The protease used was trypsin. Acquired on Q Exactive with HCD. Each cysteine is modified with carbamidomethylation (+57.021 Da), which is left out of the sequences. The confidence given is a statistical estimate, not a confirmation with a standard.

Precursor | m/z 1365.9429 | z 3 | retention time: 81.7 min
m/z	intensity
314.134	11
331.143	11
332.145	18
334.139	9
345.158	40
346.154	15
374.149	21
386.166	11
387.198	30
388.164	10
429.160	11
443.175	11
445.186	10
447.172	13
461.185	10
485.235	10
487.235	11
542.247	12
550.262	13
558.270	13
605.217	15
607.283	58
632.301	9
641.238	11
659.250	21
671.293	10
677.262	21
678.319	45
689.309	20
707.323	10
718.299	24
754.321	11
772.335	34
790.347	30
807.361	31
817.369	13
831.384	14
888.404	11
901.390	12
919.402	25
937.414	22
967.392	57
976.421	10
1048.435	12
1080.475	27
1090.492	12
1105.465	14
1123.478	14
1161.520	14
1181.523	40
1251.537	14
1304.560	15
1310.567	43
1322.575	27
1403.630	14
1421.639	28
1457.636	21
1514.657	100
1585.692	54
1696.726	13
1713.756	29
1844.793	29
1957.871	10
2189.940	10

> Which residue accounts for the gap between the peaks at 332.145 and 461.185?
The step is 129.040; glutamate (E) has residue mass 129.043 and matches it.

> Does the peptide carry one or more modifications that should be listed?
None.

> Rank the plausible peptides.
1. TETETDLFGEQAVLCGGVCALMQAGFETLCEAGYDPR | 99%

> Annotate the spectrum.
314.13 → b3-H2O
331.14 → internal LCG
332.15 → b3
334.14 → internal FGE
345.16 → internal CAL
374.15 → internal CGGV
386.17 → internal GEQA
387.20 → y3
388.16 → internal LCGG
443.18 → b4-H2O
447.17 → internal TETD
461.19 → b4
550.26 → y4
607.28 → y5
659.25 → b6-H2O
677.26 → b6
678.32 → y6
772.34 → b7-H2O
790.35 → b7
807.36 → y7
919.40 → b8-H2O
937.41 → b8
967.39 → y8
976.42 → b9-H2O
1080.48 → y9
1105.47 → b10-H2O
1123.48 → b10
1181.52 → y10
1251.54 → b11
1304.56 → b12-H2O
1310.57 → y11
1322.58 → b12
1403.63 → b13-H2O
1421.64 → b13
1457.64 → y12
1514.66 → y13
1585.69 → y14
1696.73 → y15-NH3
1713.76 → y15
1844.79 → y16
1957.87 → y17